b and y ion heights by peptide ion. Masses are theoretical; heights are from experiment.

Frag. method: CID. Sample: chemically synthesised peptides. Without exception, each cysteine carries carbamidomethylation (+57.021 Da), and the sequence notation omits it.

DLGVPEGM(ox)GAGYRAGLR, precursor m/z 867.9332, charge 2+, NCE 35
286.140 32 b3
288.203 4 y2
345.224 7 y3
385.208 16 b4
416.262 34 y4
432.246 2 y8++
482.261 3 b5
534.274 4 y10++
562.785 127 y11++
572.363 6 y5
611.304 10 b6
627.306 8 y12++
660.306 3 b13++
668.325 18 b7
675.833 66 y13++
695.825 4 b14++
724.335 3 b15++
725.367 18 y14++
735.426 14 y6
753.878 33 y15++
792.448 31 y7
810.420 999 y16++
815.360 34 b8
863.485 1 y8
872.382 1 b9
920.506 19 y9
943.419 5 b10
1000.440 3 b11
1067.542 5 y10
1124.563 16 y11
1163.504 3 b12
1253.606 5 y12
1319.605 16 b13
1350.658 13 y13
1390.642 4 b14
1447.663 4 b15
1449.727 1 y14
1506.748 1 y15
1560.748 23 b16

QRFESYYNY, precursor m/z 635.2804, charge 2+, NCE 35
182.081 21 y1
281.143 6 b4++
285.167 31 b2
296.124 172 y2
406.190 25 b6++
432.235 45 b3
459.187 147 y3
487.722 65 b7++
544.743 999 b8++
561.278 133 b4
571.251 17 y8++
622.251 44 y4
648.310 68 b5
709.283 56 y5
811.373 276 b6
838.325 101 y6
974.437 391 b7
985.394 30 y7
1088.480 110 b8

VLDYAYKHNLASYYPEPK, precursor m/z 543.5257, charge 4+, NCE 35
187.108 4 y3++
213.160 41 b2
235.634 92 y4++
244.166 72 y2
317.166 52 y5++
328.187 17 b3
368.854 18 b9+++
373.208 12 y3
398.697 30 y6++
427.226 17 b7++
430.228 183 b11+++
440.219 13 y11+++
442.213 51 y7++
459.238 49 b12+++
470.261 758 y4
477.732 15 y8++
491.250 28 b4
495.756 9 b8++
513.593 53 b13+++
552.777 32 b9++
560.951 6 y14+++
562.287 48 b5
567.947 132 b14+++
591.295 14 y10++
600.298 15 b15+++
609.319 58 b10++
615.305 26 y15+++
633.324 105 y5
643.312 22 b16+++
644.838 53 b11++
675.663 9 b17+++
688.354 96 b12++
691.342 80 y17+++
723.872 33 y12++
725.350 20 b6
769.886 999 b13++
796.388 31 y6
805.404 3 y13++
840.923 8 y14++
851.417 137 b14++
853.445 10 b7
883.420 69 y7
922.454 4 y15++
954.457 24 y8
964.465 1 b16++
979.968 1 y16++
990.504 3 b8
1067.541 1 y9
1288.668 2 b11
1375.700 1 b12